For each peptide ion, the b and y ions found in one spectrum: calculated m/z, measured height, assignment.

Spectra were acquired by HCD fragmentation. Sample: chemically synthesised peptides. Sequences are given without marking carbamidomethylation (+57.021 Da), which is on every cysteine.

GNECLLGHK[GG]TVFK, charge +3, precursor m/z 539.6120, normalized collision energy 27
147.11 : 14.0 (y1)
172.07 : 38.0 (b2)
294.18 : 16.0 (y2)
301.11 : 30.0 (b3)
393.25 : 4.0 (y3)
437.25 : 17.0 (y6²⁺)
461.14 : 2.0 (b4)
465.76 : 69.0 (y7²⁺)
494.30 : 8.0 (y4)
522.30 : 79.0 (y8²⁺)
574.23 : 1.0 (b5)
578.85 : 81.0 (y9²⁺)
658.86 : 90.0 (y10²⁺)
723.38 : 100.0 (y11²⁺)
735.86 : 1.0 (b12²⁺)
736.44 : 12.0 (y5)
780.40 : 3.0 (y12²⁺)
873.49 : 4.0 (y6)
930.52 : 17.0 (y7)
1043.60 : 6.0 (y8)
1156.68 : 2.0 (y9)

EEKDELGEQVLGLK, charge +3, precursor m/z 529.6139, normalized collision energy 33
147.11 : 50.0 (y1)
159.11 : 2.0 (y3²⁺)
215.65 : 3.0 (y4²⁺)
259.09 : 4.0 (b2)
260.20 : 19.0 (y2)
265.19 : 2.0 (y5²⁺)
316.13 : 3.0 (b5²⁺)
317.22 : 95.0 (y3)
329.22 : 5.0 (y6²⁺)
387.19 : 5.0 (b3)
393.74 : 2.0 (y7²⁺)
422.25 : 2.0 (y8²⁺)
430.30 : 100.0 (y4)
465.71 : 1.0 (b8²⁺)
502.21 : 5.0 (b4)
529.37 : 89.0 (y5)
579.27 : 3.0 (b10²⁺)
631.26 : 24.0 (b5)
657.43 : 73.0 (y6)
664.87 : 8.0 (y12²⁺)
729.40 : 2.0 (y13²⁺)
744.34 : 7.0 (b6)
786.47 : 21.0 (y7)
801.36 : 7.0 (b7)
843.49 : 61.0 (y8)
930.41 : 6.0 (b8)
956.58 : 3.0 (y9)
1058.46 : 5.0 (b9)

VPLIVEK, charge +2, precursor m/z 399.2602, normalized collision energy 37
147.11 : 71.0 (y1)
197.13 : 19.0 (b2)
276.16 : 85.0 (y2)
310.21 : 10.0 (b3)
349.73 : 36.0 (y6²⁺)
375.22 : 100.0 (y3)
423.30 : 22.0 (b4)
488.31 : 82.0 (y4)
601.39 : 67.0 (y5)
698.44 : 19.0 (y6)

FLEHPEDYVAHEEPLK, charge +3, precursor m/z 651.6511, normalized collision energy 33
147.11 : 100.0 (y1)
260.20 : 14.9 (y2)
261.16 : 51.1 (b2)
357.25 : 85.1 (y3)
376.70 : 48.9 (y6²⁺)
412.22 : 14.9 (y7²⁺)
486.29 : 10.6 (y4)
527.26 : 59.6 (b4)
543.28 : 16.0 (y9²⁺)
615.33 : 42.6 (y5)
669.81 : 12.8 (b11²⁺)
713.85 : 95.8 (y12²⁺)
734.33 : 33.0 (b12²⁺)
752.39 : 71.3 (y6)
782.38 : 34.0 (y13²⁺)
798.85 : 78.7 (b13²⁺)
823.43 : 89.4 (y7)
847.38 : 41.5 (b14²⁺)
868.38 : 44.7 (b7)
903.44 : 17.0 (y15²⁺)
922.50 : 14.9 (y8)
1031.45 : 67.0 (b8)
1085.56 : 10.6 (y9)
1130.52 : 42.6 (b9)
1200.59 : 12.8 (y10)
1201.55 : 51.1 (b10)
1426.68 : 31.9 (y12)

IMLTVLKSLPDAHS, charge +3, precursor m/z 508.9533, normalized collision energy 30
106.05 : 9.0 (y1)
243.11 : 25.0 (y2)
245.13 : 55.0 (b2)
263.62 : 6.0 (y5²⁺)
314.15 : 27.0 (y3)
427.72 : 8.0 (y8²⁺)
429.17 : 4.0 (y4)
484.26 : 11.0 (y9²⁺)
526.23 : 69.0 (y5)
533.80 : 14.0 (y10²⁺)
558.33 : 5.0 (b5)
584.32 : 46.0 (y11²⁺)
639.31 : 12.0 (y6)
640.86 : 100.0 (y12²⁺)
641.88 : 21.0 (b12²⁺)
706.38 : 78.0 (y13²⁺)
726.34 : 46.0 (y7)
854.44 : 30.0 (y8)
886.54 : 11.0 (b8)
967.52 : 20.0 (y9)
1066.59 : 6.0 (y10)

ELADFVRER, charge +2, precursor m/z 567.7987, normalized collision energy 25
175.12 : 35.0 (y1)
243.13 : 8.3 (b2)
353.70 : 100.0 (y5²⁺)
411.22 : 6.7 (y6²⁺)
429.20 : 6.7 (b4)
446.74 : 8.3 (y7²⁺)
503.28 : 51.7 (y8²⁺)
706.40 : 8.3 (y5)
821.43 : 5.0 (y6)
892.46 : 8.3 (y7)
960.48 : 35.0 (b8)

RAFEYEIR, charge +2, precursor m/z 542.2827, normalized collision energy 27
175.12 : 20.0 (y1)
288.20 : 94.0 (y2)
375.21 : 1.0 (b3)
504.26 : 14.0 (b4)
580.31 : 12.0 (y4)
667.32 : 6.0 (b5)
709.35 : 2.0 (y5)
796.36 : 100.0 (b6)
856.42 : 6.0 (y6)
909.45 : 14.0 (b7)
927.46 : 12.0 (y7)

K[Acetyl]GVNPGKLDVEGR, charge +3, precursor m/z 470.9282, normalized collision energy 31
175.12 : 5.0 (y1)
228.13 : 31.0 (b2)
232.14 : 24.0 (y2)
327.20 : 32.0 (b3)
344.68 : 1.0 (y6²⁺)
361.18 : 15.0 (y3)
408.73 : 10.0 (y7²⁺)
418.75 : 4.0 (b8²⁺)
437.24 : 11.0 (y8²⁺)
441.25 : 35.0 (b4)
460.25 : 40.0 (y4)
476.27 : 5.0 (b9²⁺)
485.77 : 100.0 (y9²⁺)
538.30 : 1.0 (b5)
542.79 : 29.0 (y10²⁺)
575.28 : 74.0 (y5)
592.33 : 11.0 (y11²⁺)
595.32 : 19.0 (b6)
620.84 : 64.0 (y12²⁺)
688.36 : 82.0 (y6)
723.41 : 4.0 (b7)
816.46 : 10.0 (y7)
873.48 : 16.0 (y8)
951.53 : 1.0 (b9)
970.53 : 25.0 (y9)
1084.57 : 1.0 (y10)